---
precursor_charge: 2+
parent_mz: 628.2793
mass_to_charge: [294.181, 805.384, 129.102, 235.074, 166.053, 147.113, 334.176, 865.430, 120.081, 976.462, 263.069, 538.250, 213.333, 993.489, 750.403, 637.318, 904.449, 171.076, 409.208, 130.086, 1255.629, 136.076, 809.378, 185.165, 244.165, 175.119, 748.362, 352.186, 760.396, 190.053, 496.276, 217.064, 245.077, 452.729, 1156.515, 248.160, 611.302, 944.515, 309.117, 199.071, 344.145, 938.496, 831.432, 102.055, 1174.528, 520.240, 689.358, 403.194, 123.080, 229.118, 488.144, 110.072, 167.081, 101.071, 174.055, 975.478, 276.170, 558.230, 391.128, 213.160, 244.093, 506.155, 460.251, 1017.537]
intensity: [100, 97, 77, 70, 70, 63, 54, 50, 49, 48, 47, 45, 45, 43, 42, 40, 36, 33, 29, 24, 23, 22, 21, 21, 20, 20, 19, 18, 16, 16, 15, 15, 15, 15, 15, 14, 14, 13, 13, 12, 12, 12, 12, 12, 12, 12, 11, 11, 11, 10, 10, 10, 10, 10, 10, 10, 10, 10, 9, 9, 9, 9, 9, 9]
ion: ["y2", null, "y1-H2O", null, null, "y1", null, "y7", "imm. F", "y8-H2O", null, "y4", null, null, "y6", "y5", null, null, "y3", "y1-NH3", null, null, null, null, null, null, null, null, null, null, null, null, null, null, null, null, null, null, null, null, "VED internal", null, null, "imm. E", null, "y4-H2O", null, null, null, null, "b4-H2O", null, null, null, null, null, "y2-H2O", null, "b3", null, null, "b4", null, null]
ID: NM[Oxidation]EDLVEDFK
Assignment confidence: very strong
Runners-up: none close
Chemical formula: C53H82N12O21S
Mass error: +0.2 ppm
Cleavages seen: 7 of 9
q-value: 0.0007
Order not fixed by the main ion series: N1-E3

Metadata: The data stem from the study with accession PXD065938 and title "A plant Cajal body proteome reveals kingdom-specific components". Sample organism: Nicotiana benthamiana. Sample details: material: leaf; extract: streptavidin-enriched biotinylated proteins; treatment: biotin labelling; method: Q Exactive HF, top7; pooled peak list. Digested with trypsin. These are deconvoluted peaks, so an ion of higher charge, the precursor included, can appear at its 1+ m/z.